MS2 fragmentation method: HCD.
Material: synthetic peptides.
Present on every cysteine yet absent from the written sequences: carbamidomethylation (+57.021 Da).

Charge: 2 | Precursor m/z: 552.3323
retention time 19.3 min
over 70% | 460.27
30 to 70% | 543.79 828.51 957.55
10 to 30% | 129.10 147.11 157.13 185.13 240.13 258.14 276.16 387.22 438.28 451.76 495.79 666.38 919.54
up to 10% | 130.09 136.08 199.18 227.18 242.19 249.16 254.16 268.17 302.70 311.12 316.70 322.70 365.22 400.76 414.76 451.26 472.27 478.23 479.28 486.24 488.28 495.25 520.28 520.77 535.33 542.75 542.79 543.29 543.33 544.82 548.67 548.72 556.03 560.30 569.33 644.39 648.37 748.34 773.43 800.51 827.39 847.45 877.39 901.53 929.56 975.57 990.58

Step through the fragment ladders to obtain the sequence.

The 2+ precursor ion, m/z 552.3323, has neutral mass 1102.650 Da.

y ions: C-terminus first, starting mass water plus a proton (19.018):
y1 147.11: +128.09 = K
y2 276.16: +129.05 = E
y4 472.27: +196.11 = a mass that would fit P + V
y5 569.33: +97.06 = P
y6 666.38: +97.05 = P
y8 919.54: +253.16 = a mass that would fit P + R
y9 990.58: +71.04 = A
From the end of the y ladder to the whole peptide (MH+): 113.08 = L/I

The b-ion series, read from the N-terminus, with a start of 1.007 (one proton):
b2 185.13: +184.12 = a mass that would fit A + L/I
b4 438.28: +253.15 = a mass that would fit P + R
b5 535.33: +97.05 = P
b? 828.51: +293.18 = a mass that would fit H + R
b? 957.55: +129.04 = E
From the last b ion up to MH+ less water: 128.10 = K

What the steps support is LA{253.15}PP{196.11}EK; they leave the rest open. Read L as L or I.

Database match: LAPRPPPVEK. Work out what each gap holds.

PR weighs 253.154, for the gap of 253.15.
PV weighs 196.121, for the gap of 196.11.
The peptide's calculated mass is 1102.650 Da.

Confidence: 99%
Interpreted peaks: 147.11 [y1 +K]; 276.16 [y2 +E]; 472.27 [y4 +PV]; 569.33 [y5 +P]; 666.38 [y6 +P]; 919.54 [y8 +PR]; 460.27 [y8(2+)]; 990.58 [y9 +A]; 495.79 [y9(2+)]; 185.13 [b2 +LA]; 438.28 [b4 +PR]; 535.33 [b5 +P]; 268.17 [b5(2+)]; 316.70 [b6(2+) +P]; 365.22 [b7(2+) +P]; 828.51 [b8 +V]; 414.76 [b8(2+)]; 957.55 [b9 +E]; 479.28 [b9(2+)]; 129.10 [y1-H2O]; 130.09 [y1-NH3]; 258.14 [y2-H2O]; 648.37 [y6-H2O]; 901.53 [y8-H2O]; 451.26 [y8-H2O(2+)]; 451.76 [y8-NH3(2+)]; 157.13 [a2]; 800.51 [a8]; 929.56 [a9]; 543.33 [precursor-H2O(2+)]; 254.16 [PR internal]; 520.28 [PPPVE internal]; 644.39 [PRPPPV internal]